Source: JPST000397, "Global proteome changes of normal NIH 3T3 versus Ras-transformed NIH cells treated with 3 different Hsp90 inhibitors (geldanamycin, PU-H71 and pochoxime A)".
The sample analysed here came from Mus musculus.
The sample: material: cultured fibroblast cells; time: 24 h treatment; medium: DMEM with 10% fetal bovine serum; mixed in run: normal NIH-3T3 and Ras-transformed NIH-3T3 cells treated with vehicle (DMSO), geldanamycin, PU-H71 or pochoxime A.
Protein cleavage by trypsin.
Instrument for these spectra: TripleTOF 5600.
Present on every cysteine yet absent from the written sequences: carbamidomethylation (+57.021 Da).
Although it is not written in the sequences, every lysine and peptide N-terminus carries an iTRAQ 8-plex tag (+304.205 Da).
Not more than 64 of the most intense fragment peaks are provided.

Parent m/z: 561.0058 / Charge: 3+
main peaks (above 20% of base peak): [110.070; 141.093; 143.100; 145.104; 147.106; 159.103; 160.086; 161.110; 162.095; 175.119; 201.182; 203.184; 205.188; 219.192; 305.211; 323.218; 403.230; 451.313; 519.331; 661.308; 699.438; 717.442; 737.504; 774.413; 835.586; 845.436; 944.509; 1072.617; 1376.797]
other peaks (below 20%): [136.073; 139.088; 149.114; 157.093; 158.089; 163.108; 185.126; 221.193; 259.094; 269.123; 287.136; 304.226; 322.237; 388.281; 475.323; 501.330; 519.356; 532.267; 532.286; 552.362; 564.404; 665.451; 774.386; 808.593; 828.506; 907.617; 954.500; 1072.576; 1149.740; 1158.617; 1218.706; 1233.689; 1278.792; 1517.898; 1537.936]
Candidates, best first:
#1 KVALEEVER (prob. 99%)
Mods: only the fixed ones; Elemental formula: C60[13C]14H129N19[15N]2O22; Calculated monoisotopic mass: 1680.0031 Da; Bonds covered: 7 of 8; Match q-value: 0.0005; Protein match: Plectin (Plec, Q9QXS1); Species: Mus musculus
Peaks accounted for:
175.119,y1
403.230,y3
532.267,y4
661.308,y5
774.386,y6
845.436,y7
944.509,y8
737.504,b1
907.617,b3
1149.740,b5
1278.792,b6
287.136,y2-NH3
808.593,a2
305.211,cleaved tag